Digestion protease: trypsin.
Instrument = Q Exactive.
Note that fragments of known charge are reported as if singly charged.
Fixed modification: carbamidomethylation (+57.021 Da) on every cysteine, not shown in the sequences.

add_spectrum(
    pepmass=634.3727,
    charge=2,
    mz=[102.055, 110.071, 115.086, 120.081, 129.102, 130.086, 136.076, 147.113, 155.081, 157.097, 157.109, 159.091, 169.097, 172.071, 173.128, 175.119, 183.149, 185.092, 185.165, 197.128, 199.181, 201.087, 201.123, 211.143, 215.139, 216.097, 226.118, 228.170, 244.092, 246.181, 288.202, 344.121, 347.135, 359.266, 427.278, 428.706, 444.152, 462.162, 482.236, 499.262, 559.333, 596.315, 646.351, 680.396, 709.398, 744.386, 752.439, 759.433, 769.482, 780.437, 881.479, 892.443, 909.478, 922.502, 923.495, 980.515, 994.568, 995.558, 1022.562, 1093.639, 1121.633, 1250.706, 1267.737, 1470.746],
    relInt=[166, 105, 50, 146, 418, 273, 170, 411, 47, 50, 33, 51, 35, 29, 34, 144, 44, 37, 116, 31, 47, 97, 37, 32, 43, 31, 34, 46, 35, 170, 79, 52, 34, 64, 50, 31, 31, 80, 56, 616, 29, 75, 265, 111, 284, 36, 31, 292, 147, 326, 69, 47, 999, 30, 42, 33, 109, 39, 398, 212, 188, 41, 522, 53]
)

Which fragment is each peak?
y1 at 147.113, y2 at 246.181, y3 at 359.266, y7 at 769.482, b4 at 499.262, b5 at 596.315, b6 at 709.398, b7 at 780.437, b8 at 909.478, b9 at 1022.562, b10 at 1121.633, y1-H2O at 129.102, y1-NH3 at 130.086, y2-H2O at 228.170, b4-NH3 at 482.236, a7 at 752.439, a8 at 881.479, a9 at 994.568, a10 at 1093.639, prec at 1267.737, int. PL-CO at 183.149, int. AE at 201.087, int. PL at 211.143, int. QD-CO at 216.097, int. QD at 244.092, imm(E) at 102.055

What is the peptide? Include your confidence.
RVQDPLAELVK - 99%

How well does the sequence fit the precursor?
The theoretical value, m/z 634.3721, yields a relative error of +1.0 ppm.